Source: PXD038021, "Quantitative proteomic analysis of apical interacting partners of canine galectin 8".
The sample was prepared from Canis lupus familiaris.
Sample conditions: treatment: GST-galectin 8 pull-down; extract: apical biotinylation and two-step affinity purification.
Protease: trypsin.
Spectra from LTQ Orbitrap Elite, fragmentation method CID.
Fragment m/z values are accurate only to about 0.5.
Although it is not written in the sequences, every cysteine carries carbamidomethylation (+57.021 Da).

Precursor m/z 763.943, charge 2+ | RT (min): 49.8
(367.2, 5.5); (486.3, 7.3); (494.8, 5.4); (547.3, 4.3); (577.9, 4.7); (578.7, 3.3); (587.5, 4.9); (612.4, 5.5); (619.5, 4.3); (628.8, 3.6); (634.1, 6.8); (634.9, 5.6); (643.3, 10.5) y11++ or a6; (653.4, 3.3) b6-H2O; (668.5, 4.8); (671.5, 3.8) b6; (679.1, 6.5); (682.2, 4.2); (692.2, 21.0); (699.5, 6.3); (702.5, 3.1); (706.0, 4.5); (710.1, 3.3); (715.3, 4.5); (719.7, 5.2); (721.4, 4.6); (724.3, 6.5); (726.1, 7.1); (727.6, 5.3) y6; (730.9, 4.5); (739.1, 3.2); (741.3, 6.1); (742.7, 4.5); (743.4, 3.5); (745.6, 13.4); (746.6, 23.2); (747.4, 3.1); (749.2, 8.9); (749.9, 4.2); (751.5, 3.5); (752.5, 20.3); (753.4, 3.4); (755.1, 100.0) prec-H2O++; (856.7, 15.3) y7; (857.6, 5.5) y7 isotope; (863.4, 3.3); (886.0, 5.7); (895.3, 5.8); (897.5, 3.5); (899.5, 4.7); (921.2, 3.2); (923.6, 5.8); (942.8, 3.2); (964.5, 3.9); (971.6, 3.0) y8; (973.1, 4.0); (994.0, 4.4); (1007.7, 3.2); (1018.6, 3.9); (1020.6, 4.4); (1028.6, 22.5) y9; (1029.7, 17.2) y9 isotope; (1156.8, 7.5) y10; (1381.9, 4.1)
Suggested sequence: ELQKGDELQLLLK
Probability correct: 0.99
Alternatives: none
PTMs: none
Molecular formula: C68H119N17O22
Monoisotopic mass: 1525.8716 Da
Bond coverage: 5 of 12